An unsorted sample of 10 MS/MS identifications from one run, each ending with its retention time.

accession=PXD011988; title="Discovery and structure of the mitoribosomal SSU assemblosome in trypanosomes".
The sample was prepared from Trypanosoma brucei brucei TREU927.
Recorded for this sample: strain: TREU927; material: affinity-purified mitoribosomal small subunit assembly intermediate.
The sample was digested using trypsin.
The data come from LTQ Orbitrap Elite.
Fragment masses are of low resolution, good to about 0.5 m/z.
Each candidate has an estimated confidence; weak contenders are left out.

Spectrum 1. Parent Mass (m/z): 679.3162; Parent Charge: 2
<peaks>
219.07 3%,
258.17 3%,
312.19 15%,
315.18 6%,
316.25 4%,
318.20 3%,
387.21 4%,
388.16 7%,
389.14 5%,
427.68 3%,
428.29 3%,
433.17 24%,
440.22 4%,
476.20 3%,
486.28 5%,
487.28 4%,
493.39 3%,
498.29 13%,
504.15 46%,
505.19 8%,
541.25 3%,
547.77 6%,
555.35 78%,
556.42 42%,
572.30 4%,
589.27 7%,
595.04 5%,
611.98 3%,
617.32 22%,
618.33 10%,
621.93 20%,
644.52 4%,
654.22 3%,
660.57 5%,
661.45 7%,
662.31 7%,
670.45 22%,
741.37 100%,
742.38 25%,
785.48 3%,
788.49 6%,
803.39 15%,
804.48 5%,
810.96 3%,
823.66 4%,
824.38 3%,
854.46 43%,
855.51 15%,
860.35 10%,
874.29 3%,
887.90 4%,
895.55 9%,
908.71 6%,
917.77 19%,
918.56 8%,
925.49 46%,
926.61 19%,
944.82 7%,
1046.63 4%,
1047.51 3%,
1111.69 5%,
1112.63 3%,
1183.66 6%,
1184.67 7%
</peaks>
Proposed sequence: DMWALWGWHR [0.99]
Assigned peaks: 741.37 is y5, 555.35 is y4, 504.15 is b4, 925.49 is y7, 854.46 is y6, 742.38 is y5 isotope, 433.17 is b3, 670.45 is p-H2O 2+, 617.32 is b5, 621.93 is y9 2+, 926.61 is y7 isotope, 312.19 is y2, 855.51 is y6 isotope, 803.39 is b6, 498.29 is y3, 860.35 is b7, 618.33 is b5 isotope, 505.19 is b4 isotope, 589.27 is a5, 1183.66 is b9, 804.48 is b6 isotope, 486.28 is b4-H2O, 1111.69 is y8, 1112.63 is y8 isotope, 476.20 is a4, 219.07 is a2, 785.48 is b6-H2O
tR = 66.0 min

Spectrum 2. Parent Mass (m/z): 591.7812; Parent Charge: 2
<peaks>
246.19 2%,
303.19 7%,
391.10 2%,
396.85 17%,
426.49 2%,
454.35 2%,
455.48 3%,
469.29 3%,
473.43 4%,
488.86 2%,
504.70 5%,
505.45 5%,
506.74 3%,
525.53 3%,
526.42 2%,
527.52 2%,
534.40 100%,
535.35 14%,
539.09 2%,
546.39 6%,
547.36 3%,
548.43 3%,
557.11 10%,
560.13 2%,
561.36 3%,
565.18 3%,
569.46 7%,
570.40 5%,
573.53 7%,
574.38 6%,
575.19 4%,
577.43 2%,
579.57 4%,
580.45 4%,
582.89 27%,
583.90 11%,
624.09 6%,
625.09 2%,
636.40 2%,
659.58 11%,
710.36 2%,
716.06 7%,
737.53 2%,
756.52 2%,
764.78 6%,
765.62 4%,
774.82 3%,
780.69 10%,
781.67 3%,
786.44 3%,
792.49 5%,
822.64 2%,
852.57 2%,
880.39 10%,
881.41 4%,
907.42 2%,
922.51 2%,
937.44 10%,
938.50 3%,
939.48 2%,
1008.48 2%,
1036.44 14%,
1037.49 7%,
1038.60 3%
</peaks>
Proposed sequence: DC(cam)DRYGIGVK [0.99]
Assigned peaks: 534.40 is y9 2+, 582.89 is p-H2O 2+, 396.85 is y7 2+, 1036.44 is b9, 937.44 is b8, 880.39 is b7, 1037.49 is b9 isotope, 303.19 is y3, 792.49 is y7, 881.41 is b7 isotope, 938.50 is b8 isotope, 636.40 is y6, 907.42 is y8, 710.36 is b5, 391.10 is b3, 246.19 is y2
tR = 12.3 min

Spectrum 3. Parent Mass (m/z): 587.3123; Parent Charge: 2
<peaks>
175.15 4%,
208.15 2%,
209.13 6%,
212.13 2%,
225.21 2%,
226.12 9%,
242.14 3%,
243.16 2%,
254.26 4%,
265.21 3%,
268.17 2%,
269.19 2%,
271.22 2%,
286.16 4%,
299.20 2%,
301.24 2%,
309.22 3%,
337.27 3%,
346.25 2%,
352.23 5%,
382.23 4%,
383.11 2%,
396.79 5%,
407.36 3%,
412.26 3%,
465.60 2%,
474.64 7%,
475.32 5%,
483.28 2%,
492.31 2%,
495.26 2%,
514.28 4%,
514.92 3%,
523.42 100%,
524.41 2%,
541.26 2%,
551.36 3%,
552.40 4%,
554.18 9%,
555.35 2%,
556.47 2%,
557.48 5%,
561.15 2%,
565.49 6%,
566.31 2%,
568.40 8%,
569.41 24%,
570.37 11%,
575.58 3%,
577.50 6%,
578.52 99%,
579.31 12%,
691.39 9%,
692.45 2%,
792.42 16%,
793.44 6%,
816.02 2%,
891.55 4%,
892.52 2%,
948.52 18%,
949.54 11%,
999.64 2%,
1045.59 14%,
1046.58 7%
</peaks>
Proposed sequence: KPGVTHFTMR [0.99]
Assigned peaks: 523.42 is y9 2+, 578.52 is p-H2O 2+, 948.52 is y8, 792.42 is y6, 1045.59 is y9, 949.54 is y8 isotope, 691.39 is y5, 554.18 is y4, 226.12 is b2, 1046.58 is y9 isotope, 793.44 is y6 isotope, 209.13 is b2-NH3, 396.79 is y6 2+, 891.55 is y7, 175.15 is y1, 382.23 is b4, 407.36 is y3, 265.21 is b3-H2O, 483.28 is b5, 892.52 is y7 isotope, 555.35 is y4 isotope, 208.15 is b2-H2O, 692.45 is y5 isotope
tR = 5.5 min

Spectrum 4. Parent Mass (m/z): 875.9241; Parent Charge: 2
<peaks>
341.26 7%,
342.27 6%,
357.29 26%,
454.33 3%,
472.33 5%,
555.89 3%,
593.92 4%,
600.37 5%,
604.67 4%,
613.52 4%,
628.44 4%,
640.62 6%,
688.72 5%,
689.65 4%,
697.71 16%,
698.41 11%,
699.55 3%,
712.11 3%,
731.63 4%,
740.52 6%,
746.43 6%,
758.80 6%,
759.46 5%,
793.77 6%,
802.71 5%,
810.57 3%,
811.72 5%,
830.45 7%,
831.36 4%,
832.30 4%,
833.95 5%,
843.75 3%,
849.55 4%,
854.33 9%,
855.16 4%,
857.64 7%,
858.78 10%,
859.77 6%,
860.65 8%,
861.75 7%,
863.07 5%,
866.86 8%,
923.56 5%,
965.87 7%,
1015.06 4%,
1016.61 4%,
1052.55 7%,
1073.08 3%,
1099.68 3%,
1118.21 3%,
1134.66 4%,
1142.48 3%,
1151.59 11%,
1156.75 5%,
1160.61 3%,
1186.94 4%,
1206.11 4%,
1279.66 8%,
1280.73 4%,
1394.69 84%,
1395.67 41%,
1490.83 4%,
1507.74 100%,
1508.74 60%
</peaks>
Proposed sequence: FSSGGEAMREVQDIPK [0.99]
Assigned peaks: 1507.74 is b14, 1394.69 is b13, 1508.74 is b14 isotope, 1395.67 is b13 isotope, 357.29 is y3, 697.71 is b13 2+, 1151.59 is b11, 1279.66 is b12, 1052.55 is b10, 600.37 is y5, 472.33 is y4, 923.56 is b9, 1280.73 is b12 isotope, 593.92 is y10 2+, 454.33 is y4-H2O, 810.57 is y7-H2O
tR = 29.4 min

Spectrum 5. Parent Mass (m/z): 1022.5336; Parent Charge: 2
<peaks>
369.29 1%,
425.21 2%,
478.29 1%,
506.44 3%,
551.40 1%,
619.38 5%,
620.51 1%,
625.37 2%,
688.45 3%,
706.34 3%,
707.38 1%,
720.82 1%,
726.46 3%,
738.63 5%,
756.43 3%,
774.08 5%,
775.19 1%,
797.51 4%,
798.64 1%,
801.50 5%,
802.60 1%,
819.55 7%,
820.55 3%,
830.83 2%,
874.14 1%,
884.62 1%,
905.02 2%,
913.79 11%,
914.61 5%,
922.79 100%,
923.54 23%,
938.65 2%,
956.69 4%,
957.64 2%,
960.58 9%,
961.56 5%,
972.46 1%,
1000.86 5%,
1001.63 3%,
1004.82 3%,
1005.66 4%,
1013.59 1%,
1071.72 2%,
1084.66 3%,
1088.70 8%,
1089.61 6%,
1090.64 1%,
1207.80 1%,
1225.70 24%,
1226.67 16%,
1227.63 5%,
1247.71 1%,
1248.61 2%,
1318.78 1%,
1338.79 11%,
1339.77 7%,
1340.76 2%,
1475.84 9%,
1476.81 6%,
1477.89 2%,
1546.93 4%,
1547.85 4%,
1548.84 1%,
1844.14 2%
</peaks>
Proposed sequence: TVPSLAHLHQYATSLYSR [0.99]
Assigned peaks: 922.79 is y16 2+, 1225.70 is y10, 1226.67 is y10 isotope, 1338.79 is y11, 913.79 is y16-H2O 2+, 960.58 is y8, 1475.84 is y12, 1088.70 is y9, 1339.77 is y11 isotope, 819.55 is b8, 1476.81 is y12 isotope, 1089.61 is y9 isotope, 738.63 is y12 2+, 774.08 is y13 2+, 961.56 is y8 isotope, 801.50 is b8-H2O, 956.69 is b9, 797.51 is y7, 1546.93 is y13, 1547.85 is y13 isotope, 688.45 is b7-H2O, 706.34 is b7, 1084.66 is b10, 726.46 is y6, 820.55 is b8 isotope, 830.83 is y14 2+, 938.65 is b9-H2O, 957.64 is b9 isotope, 1247.71 is b11, 798.64 is y7 isotope, 551.40 is b6-H2O, 802.60 is b8-H2O isotope, 1318.78 is b12, 707.38 is b7 isotope
tR = 40.4 min

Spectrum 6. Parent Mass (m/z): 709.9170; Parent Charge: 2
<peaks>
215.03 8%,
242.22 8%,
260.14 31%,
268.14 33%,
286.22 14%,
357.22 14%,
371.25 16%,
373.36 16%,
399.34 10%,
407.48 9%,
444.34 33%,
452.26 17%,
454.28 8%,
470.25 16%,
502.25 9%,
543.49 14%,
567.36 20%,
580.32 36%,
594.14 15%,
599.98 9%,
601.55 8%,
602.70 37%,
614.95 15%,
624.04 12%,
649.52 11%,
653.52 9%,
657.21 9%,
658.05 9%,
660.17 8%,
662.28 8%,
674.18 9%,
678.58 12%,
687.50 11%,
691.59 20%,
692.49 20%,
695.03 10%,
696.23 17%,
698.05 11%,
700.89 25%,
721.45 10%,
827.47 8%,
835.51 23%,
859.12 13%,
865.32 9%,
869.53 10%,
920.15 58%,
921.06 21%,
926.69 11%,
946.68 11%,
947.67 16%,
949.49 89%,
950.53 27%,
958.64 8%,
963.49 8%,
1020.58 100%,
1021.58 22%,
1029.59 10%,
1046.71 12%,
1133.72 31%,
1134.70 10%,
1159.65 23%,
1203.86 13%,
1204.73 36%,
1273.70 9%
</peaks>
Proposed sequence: LTALANEYVAILK [0.99]
Assigned peaks: 1020.58 is y9, 949.49 is y8, 602.70 is y11 2+, 1204.73 is y11, 268.14 is b3-H2O, 444.34 is y4, 1133.72 is y10, 260.14 is y2, 950.53 is y8 isotope, 700.89 is p-H2O 2+, 835.51 is y7, 1159.65 is b11, 1021.58 is y9 isotope, 567.36 is b6-NH3 or y10 2+, 452.26 is b5-H2O, 470.25 is b5, 373.36 is y3, 371.25 is a4, 543.49 is y5, 286.22 is b3, 1046.71 is b10, 1134.70 is y10 isotope, 399.34 is b4, 1029.59 is b10-NH3, 653.52 is y12 2+, 215.03 is b2, 242.22 is y2-H2O
tR = 55.0 min

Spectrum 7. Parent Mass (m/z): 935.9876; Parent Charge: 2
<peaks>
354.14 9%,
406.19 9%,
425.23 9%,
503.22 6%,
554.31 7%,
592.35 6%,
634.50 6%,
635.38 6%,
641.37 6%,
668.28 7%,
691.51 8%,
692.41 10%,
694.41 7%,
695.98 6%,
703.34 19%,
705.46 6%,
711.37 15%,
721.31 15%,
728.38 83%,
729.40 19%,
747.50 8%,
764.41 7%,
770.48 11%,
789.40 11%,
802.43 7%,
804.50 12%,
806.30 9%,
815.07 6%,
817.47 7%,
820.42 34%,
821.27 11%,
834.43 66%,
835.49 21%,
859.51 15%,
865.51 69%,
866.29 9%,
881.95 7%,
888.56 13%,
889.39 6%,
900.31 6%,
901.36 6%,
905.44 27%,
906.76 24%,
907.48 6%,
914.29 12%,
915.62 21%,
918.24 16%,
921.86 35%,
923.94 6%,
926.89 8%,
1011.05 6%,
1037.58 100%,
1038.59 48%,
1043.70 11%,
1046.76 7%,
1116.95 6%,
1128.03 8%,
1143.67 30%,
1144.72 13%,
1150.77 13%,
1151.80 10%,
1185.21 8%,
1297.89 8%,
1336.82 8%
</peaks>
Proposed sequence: LEYEWIVPLPQQAER [0.99]
Assigned peaks: 1037.58 is y9, 728.38 is y6, 834.43 is b6, 1038.59 is y9 isotope, 1143.67 is b9, 905.44 is a7, 835.49 is b6 isotope, 729.40 is y6 isotope, 703.34 is b5-H2O, 721.31 is b5, 711.37 is y6-NH3, 1150.77 is y10, 1144.72 is b9 isotope, 1151.80 is y10 isotope, 406.19 is b3, 1336.82 is y11, 815.07 is y13 2+, 503.22 is y4
tR = 63.2 min

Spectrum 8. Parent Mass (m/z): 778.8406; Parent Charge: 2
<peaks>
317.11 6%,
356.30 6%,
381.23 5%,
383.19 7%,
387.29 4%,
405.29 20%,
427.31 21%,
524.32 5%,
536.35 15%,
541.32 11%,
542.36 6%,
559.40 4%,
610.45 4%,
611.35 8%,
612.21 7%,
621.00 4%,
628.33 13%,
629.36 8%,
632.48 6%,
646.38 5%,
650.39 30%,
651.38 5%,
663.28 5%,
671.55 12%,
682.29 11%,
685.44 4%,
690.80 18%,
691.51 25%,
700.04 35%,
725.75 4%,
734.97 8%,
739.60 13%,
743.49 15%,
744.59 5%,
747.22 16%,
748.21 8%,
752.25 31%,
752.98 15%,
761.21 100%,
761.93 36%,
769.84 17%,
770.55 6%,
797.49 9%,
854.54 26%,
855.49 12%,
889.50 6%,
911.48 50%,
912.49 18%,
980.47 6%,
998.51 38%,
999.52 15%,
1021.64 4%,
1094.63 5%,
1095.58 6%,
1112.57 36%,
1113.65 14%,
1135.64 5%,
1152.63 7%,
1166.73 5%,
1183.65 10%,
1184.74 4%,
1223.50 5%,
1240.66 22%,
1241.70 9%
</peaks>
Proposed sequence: ASGTGANSGGFNMTER [0.99]
Assigned peaks: 911.48 is y8, 998.51 is y9, 1112.57 is y10, 700.04 is y14 2+, 650.39 is y5, 854.54 is y7, 1240.66 is y12, 427.31 is b6-H2O, 405.29 is y3, 912.49 is y8 isotope, 769.84 is p-H2O 2+, 743.49 is y15 2+ or b10-NH3, 999.52 is y9 isotope, 536.35 is y4, 1113.65 is y10 isotope, 628.33 is b8-H2O, 855.49 is y7 isotope, 671.55 is y13 2+, 541.32 is b7-H2O, 1183.65 is y11, 797.49 is y6, 1241.70 is y12 isotope, 1152.63 is b13, 889.50 is b11-H2O, 980.47 is y9-H2O, 317.11 is b4, 356.30 is b5-H2O, 1095.58 is y10-NH3, 1094.63 is y10-H2O, 1223.50 is y12-NH3, 1135.64 is b13-NH3, 651.38 is y5 isotope, 646.38 is b8, 559.40 is b7, 1021.64 is b12, 685.44 is b9-H2O, 1184.74 is y11 isotope, 387.29 is y3-H2O, 621.00 is y12 2+
tR = 15.7 min

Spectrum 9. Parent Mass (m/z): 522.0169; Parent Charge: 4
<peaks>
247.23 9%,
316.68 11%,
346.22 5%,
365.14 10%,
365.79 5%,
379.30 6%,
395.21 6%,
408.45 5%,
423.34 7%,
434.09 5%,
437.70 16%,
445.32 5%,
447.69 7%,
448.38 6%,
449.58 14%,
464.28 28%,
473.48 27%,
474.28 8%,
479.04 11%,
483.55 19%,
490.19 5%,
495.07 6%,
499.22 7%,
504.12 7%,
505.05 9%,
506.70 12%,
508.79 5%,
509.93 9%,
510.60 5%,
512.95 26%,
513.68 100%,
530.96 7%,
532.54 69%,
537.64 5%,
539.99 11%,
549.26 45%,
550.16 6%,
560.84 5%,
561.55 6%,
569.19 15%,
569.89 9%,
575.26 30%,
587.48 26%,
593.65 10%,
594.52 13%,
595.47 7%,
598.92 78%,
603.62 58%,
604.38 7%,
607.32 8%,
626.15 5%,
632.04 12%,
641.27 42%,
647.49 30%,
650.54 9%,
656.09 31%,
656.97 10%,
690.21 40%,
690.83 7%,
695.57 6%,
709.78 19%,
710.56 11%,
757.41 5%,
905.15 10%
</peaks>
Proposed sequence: QYAQFHHLLC(cam)HQVYLK [0.99]
Assigned peaks: 513.68 is b8 2+, 598.92 is y14 3+, 532.54 is y12 3+, 656.09 is y10 2+, 575.26 is y13 3+, 587.48 is y9 2+, 483.55 is y11 3+, 437.70 is y10 3+, 569.89 is b9 2+, 530.96 is y8 2+, 423.34 is y3, 346.22 is b3-NH3, 757.41 is b6-H2O
tR = 25.6 min

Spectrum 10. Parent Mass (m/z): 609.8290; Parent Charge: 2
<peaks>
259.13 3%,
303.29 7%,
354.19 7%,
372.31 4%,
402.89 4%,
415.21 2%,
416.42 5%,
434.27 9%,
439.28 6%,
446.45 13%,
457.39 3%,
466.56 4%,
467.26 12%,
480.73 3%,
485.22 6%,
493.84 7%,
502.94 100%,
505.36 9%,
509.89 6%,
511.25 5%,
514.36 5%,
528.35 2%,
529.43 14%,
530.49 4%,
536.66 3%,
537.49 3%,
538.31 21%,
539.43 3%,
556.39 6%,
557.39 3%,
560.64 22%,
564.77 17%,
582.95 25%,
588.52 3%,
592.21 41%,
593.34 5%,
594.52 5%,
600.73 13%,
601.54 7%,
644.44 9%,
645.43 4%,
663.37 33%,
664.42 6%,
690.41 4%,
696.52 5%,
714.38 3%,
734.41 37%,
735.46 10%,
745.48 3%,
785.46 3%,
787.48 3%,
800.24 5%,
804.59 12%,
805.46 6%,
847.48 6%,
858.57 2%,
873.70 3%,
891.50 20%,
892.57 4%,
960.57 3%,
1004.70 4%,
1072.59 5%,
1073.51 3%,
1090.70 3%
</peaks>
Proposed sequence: VDLSC(cam)DLLRK [0.99]
Assigned peaks: 502.94 is y8 2+, 560.64 is y9 2+, 891.50 is y7, 529.43 is y4, 446.45 is y7 2+, 600.73 is p-H2O 2+, 804.59 is y6, 644.44 is y5, 303.29 is y2, 805.46 is y6 isotope, 1072.59 is b9, 416.42 is y3, 892.57 is y7 isotope, 690.41 is b6, 645.43 is y5 isotope, 1004.70 is y8, 530.49 is y4 isotope, 785.46 is b7-H2O, 1073.51 is b9 isotope, 787.48 is y6-NH3, 415.21 is b4
tR = 26.6 min